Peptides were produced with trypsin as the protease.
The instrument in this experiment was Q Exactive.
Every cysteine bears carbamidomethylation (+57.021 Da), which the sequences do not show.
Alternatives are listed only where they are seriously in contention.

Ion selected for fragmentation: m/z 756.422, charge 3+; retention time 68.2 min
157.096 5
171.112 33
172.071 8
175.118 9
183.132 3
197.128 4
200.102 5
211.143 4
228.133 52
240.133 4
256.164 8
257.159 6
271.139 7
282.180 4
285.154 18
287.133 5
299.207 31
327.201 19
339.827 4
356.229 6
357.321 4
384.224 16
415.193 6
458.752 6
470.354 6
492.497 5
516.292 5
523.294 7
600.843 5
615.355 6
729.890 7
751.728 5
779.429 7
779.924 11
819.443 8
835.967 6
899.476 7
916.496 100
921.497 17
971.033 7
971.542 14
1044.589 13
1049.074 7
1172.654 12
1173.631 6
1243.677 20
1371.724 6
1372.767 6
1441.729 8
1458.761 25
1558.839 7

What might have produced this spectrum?
AVGVVGNLVSQAQKPGFVNQVR
How sure: almost certain

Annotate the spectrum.
175.12 = y_1, 516.29 = y_4, 615.36 = y_5, 819.44 = y_7, 916.50 = y_8, 458.75 = y_8^2+, 1044.59 = y_9, 1172.65 = y_10, 1243.68 = y_11, 1458.76 = y_13, 729.89 = y_13^2+, 779.43 = y_14^2+, 835.97 = y_15^2+, 921.50 = y_17^2+, 971.03 = y_18^2+, 1049.07 = y_20^2+, 171.11 = b_2, 228.13 = b_3, 327.20 = b_4, 257.16 = y_2-17, 899.48 = y_8-17, 299.21 = a_4, 157.10 = int VG, 172.07 = int GN, 200.10 = int QA, 256.16 = int VGV, 271.14 = int VGN, 285.15 = int GNL, 287.13 = int SQA, 384.22 = int VGNL, 415.19 = int SQAQ, 779.92 = y_14^2+ 13C, 971.54 = y_18^2+ 13C